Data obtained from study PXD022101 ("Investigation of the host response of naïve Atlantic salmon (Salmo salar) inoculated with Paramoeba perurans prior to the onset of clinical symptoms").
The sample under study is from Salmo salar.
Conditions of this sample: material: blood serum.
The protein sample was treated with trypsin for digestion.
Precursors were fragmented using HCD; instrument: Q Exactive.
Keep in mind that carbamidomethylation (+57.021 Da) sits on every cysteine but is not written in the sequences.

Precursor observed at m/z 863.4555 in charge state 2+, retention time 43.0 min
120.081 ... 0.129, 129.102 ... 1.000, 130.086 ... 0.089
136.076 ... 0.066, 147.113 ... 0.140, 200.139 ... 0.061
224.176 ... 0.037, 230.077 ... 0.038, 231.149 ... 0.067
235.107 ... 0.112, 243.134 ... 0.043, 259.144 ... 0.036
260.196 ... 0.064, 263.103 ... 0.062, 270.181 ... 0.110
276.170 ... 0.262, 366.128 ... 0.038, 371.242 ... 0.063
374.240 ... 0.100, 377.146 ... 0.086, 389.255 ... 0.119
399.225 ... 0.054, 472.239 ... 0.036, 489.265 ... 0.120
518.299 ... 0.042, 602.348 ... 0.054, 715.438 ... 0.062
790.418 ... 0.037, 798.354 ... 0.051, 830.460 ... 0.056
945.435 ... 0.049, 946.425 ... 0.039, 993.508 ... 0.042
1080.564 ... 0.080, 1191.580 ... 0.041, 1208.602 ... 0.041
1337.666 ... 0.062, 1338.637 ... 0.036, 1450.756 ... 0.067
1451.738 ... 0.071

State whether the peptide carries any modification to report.
Modifications to report: none.

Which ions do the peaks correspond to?
ion	m/z
imm. F	120.081
y1-H2O	129.102
y1-NH3	130.086
imm. Y	136.076
y1	147.113
internal DN	230.077
internal LE	243.134
b2-NH3	259.144
y2	260.196
b2	276.170
internal SYD	366.128
b3-H2O	371.242
y3	374.240
b3	389.255
y4-NH3	472.239
y4	489.265
b4	518.299
y5	602.348
y6	715.438
b13++	790.418
y7	830.460
y8	993.508
y9	1080.564
y10-NH3	1191.580
y10	1208.602
y11	1337.666
y12	1450.756

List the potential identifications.
FKLEQSYDLIDNLK, almost certain

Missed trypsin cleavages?
1, namely after K2.